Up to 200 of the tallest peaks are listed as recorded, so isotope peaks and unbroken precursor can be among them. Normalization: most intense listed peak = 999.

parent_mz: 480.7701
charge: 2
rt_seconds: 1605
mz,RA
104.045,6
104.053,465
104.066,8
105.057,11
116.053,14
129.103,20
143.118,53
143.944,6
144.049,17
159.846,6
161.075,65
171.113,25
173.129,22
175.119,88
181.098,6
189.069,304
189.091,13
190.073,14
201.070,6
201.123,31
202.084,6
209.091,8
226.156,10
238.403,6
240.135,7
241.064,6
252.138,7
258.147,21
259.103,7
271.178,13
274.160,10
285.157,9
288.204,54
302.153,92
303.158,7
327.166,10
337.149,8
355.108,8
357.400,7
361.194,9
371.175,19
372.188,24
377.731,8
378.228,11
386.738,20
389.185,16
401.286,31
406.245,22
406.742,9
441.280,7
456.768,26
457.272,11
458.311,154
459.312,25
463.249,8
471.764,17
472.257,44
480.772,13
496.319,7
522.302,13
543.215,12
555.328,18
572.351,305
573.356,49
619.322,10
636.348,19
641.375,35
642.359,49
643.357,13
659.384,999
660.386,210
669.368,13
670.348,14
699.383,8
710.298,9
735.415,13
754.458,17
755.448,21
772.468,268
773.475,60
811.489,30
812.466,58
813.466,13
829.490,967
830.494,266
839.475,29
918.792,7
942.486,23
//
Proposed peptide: MGLSNGLIR (0.99)
Elemental formula: C40H73N13O12S
Calculated mass: 959.5222 Da
Precursor mass error: +3.5 ppm
Explained intensity: 92%
Cleavages seen: 8 of 8
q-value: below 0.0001
Species: Cellulophaga lytica
Order taken from the database: none
Assignments:
175.119: y1
288.204: y2
401.286: y3
458.311: y4
572.351: y5
659.384: y6
772.468: y7
386.738: y7++
829.490: y8
189.069: b2
302.153: b3
389.185: b4
271.178: y2-NH3
441.280: y4-NH3
555.328: y5-NH3
641.375: y6-H2O
642.359: y6-NH3
754.458: y7-H2O
755.448: y7-NH3
377.731: y7-H2O++
378.228: y7-NH3++
812.466: y8-NH3
406.245: y8-H2O++
371.175: b4-H2O
161.075: a2
274.160: a3
361.194: a4
471.764: precursor-H2O++
472.257: precursor-NH3++
480.772: precursor++
143.118: internal GL-CO
171.113: internal GL
173.129: internal LS-CO
201.123: internal LS
202.084: internal SN
240.135: internal GLS-H2O
258.147: internal GLS
259.103: internal SNG
285.157: internal NGL
372.188: internal GLSN
104.053: imm(M)
105.057: imm(M) isotope
190.073: b2 isotope
303.158: b3 isotope
459.312: y4 isotope
573.356: y5 isotope
643.357: y6-NH3 isotope
660.386: y6 isotope
773.475: y7 isotope
813.466: y8-NH3 isotope
830.494: y8 isotope

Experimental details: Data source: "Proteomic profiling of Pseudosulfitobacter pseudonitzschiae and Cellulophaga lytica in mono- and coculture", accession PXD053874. The study's record names Cellulophaga lytica and Pseudosulfitobacter pseudonitzschiae. Experimental condition: material: cells from agar colonies; medium: RMAR agar (1.2% agar). Digestion was done with trypsin. Spectra were acquired by HCD fragmentation; the instrument was Orbitrap Exploris 480.